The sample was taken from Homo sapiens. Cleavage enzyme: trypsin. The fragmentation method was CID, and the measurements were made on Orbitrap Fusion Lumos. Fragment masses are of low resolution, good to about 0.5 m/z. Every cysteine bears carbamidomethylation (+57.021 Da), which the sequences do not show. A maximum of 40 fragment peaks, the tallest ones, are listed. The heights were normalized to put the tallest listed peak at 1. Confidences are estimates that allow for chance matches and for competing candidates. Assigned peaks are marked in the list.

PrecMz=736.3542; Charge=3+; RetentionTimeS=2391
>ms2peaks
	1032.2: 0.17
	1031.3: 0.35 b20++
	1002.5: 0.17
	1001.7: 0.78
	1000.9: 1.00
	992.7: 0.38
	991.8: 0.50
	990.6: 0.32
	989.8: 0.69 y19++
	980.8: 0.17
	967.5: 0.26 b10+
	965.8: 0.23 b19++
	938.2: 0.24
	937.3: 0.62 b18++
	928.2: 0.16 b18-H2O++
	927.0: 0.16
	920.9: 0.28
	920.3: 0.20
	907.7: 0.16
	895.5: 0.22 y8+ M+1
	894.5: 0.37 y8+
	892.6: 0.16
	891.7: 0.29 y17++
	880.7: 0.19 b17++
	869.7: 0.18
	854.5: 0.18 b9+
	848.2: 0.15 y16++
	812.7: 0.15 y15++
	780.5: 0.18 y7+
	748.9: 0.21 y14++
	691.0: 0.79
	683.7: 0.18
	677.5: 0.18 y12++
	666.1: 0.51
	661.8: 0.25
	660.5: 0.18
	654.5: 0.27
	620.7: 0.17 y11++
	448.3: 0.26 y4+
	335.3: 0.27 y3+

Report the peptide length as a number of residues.
The peptide has 21 residues.

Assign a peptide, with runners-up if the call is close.
DNPVSAQAAIQSMNGFQIGMK (confidence 99%)

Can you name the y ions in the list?
y3, y4, y7, y8, y11, y12, y14, y15, y16, y17 and y19.

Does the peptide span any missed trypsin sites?
No missed sites.